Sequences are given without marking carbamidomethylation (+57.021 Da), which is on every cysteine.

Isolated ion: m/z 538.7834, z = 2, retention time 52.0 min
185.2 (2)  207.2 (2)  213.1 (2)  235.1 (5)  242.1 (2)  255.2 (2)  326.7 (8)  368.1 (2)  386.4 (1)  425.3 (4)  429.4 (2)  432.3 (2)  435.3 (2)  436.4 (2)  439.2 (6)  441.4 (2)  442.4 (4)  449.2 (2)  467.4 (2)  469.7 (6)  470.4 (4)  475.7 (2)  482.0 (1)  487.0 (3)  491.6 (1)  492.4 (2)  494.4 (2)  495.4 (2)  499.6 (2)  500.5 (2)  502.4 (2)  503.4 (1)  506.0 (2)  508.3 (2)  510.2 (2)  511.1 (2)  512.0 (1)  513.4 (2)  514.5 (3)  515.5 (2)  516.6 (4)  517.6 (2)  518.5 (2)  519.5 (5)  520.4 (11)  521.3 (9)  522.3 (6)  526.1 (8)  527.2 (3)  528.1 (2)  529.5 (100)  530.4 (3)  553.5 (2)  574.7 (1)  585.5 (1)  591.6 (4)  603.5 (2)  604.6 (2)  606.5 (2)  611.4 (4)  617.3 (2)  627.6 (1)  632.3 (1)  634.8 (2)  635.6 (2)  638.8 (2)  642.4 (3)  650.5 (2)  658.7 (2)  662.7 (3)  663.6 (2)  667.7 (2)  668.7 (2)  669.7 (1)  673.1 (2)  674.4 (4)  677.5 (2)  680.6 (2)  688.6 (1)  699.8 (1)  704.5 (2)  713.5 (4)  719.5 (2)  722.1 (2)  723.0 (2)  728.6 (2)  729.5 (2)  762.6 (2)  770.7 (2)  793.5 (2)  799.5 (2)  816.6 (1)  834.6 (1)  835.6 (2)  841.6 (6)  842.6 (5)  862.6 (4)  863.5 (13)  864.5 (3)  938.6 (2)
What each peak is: 185.2 = y1, 442.4 = y4, 642.4 = y6, 713.5 = y7, 235.1 = b2, 617.3 = b6-18, 508.3 = a5, 529.5 = p-18^2
Candidates: {"AYEATVSIGR(+10)": "70%"}

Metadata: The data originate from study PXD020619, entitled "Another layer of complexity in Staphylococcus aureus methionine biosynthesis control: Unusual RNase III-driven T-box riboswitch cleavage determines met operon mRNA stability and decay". This sample is of Staphylococcus aureus subsp. aureus str. Newman origin. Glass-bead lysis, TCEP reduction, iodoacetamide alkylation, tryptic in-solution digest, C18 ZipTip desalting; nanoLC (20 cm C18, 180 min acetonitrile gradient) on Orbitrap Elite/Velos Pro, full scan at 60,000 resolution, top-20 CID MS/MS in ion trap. The proteins had been digested by trypsin. The experiment used CID for fragmentation. Fragment tolerance: 0.5 m/z.